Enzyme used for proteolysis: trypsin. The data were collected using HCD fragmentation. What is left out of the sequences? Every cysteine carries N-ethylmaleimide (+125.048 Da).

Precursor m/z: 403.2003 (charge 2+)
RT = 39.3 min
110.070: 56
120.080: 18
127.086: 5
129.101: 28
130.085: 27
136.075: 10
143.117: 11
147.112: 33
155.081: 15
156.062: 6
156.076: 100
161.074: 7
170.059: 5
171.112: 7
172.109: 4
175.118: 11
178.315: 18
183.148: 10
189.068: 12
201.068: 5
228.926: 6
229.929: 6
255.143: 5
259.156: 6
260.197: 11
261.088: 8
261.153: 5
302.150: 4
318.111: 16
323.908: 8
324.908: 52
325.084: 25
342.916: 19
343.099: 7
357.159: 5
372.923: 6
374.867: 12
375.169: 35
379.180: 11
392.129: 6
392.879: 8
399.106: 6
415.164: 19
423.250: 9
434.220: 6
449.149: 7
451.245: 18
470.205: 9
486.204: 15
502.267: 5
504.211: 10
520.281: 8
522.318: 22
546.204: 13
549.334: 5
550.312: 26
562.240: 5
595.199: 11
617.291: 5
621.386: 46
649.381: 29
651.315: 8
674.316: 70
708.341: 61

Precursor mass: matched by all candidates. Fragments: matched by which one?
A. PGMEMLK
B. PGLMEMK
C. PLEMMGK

The peptide is PGMEMLK (A).

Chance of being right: 99%
Peak assignments: {"y1 +K": 147.112, "y2 +L": 260.197, "y4 +EM": 520.281, "y5 +M": 651.315, "y6 +G": 708.341, "b2 +PG": 155.081, "b4 +ME": 415.164, "b5 +M": 546.204, "y1-H2O": 129.101, "y1-NH3": 130.085, "y4-H2O": 502.267, "a2": 127.086}